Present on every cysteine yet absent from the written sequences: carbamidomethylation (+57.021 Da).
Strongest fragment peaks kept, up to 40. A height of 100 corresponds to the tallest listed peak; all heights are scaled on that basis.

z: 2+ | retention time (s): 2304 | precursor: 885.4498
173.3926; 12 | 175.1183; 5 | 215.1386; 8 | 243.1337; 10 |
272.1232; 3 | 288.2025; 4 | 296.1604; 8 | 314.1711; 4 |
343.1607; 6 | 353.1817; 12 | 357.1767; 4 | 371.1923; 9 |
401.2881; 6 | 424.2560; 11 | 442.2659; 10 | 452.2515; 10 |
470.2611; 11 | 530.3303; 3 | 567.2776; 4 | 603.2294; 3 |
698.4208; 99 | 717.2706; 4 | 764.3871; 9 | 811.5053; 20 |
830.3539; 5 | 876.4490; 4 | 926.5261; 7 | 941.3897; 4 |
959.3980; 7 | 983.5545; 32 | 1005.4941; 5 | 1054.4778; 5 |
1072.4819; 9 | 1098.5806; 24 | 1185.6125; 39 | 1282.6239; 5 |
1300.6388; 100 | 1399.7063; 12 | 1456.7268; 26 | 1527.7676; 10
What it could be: {"ELAGVDSDGDIPAELLR": "99%"}
Molecular formula: C75H124N20O29
Precursor error: +0.4 ppm
Share of listed intensity explained: 92%
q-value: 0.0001
Taxon: Ferrimicrobium acidiphilum
Residues the ladder does not order: E1-L2, P12-A13
Matched peaks: y1 = 175.1183, a2 = 215.1386, b2 = 243.1337, int GVD = 272.1232, y2 = 288.2025, b3-H2O = 296.1604, b3 = 314.1711, int AGVD = 343.1607, b4-H2O = 353.1817, b4 = 371.1923, y3 = 401.2881, a5 = 442.2659, b5-H2O = 452.2515, b5 = 470.2611, y4 = 530.3303, b6-H2O = 567.2776, y6 = 698.4208, y15²⁺ = 764.3871, y7 = 811.5053, prec-H2O²⁺ = 876.4490, y8 = 926.5261, b10-H2O = 941.3897, b10 = 959.3980, y9 = 983.5545, b11-H2O = 1054.4778, b11 = 1072.4819, y10 = 1098.5806, y11 = 1185.6125, y12-H2O = 1282.6239, y12 = 1300.6388, y13 = 1399.7063, y14 = 1456.7268, y15 = 1527.7676

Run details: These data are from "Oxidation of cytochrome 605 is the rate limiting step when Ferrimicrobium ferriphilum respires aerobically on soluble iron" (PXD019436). Sample origin: Ferrimicrobium acidiphilum DSM 19497. Experimental condition: run type: fraction series; strain: DSM 19497; material: cells; fraction: basic reverse phase fraction 05. Digestion of the proteins employed trypsin. Spectra from Orbitrap Fusion, fragmentation method HCD.